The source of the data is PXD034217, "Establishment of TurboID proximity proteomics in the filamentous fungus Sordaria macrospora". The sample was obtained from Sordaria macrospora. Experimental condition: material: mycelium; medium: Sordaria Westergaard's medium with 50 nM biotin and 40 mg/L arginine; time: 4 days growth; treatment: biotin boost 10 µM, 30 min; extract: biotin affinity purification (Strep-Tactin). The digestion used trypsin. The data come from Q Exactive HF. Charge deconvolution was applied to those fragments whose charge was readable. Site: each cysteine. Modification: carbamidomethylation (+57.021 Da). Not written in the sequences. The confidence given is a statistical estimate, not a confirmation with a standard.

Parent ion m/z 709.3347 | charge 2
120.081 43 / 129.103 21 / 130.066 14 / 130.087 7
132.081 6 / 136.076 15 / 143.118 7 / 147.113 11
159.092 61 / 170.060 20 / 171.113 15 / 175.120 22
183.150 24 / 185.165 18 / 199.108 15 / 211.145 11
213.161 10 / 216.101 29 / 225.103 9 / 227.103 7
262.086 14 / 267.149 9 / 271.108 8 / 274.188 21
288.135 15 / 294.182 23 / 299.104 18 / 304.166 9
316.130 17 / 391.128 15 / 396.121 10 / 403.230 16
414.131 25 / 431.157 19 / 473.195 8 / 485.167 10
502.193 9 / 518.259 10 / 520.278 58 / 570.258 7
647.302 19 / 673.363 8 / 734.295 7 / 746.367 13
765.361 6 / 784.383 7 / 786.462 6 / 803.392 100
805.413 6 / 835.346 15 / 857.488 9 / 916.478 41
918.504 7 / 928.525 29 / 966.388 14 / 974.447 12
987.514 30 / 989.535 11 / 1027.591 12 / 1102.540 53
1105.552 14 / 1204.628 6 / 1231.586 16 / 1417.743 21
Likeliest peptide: WEDALGVEDEVR
Reliability: firm
Calculated monoisotopic mass: 1416.6521 Da
Share of listed intensity explained: 42%
Bond coverage: 11 of 11
Protein match: Actin cytoskeleton-regulatory complex protein PAN1 (SMACR_05347, A0A8S8ZSI4)
Location: 891-902
Protein's organism: Sordaria macrospora
Measured neutral mass: 1416.655 Da
Order not shown by the fragments: none
What each peak is: 143.12 -> int LG-CO | 159.09 -> immonium W | 171.11 -> int LG | 175.12 -> y(1) | 274.19 -> y(2) | 288.14 -> a(2) | 316.13 -> b(2) | 403.23 -> y(3) | 431.16 -> b(3) | 502.19 -> b(4) | 518.26 -> y(4) | 647.30 -> y(5) | 746.37 -> y(6) | 803.39 -> y(7) | 916.48 -> y(8) | 987.51 -> y(9) | 1102.54 -> y(10) | 1231.59 -> y(11)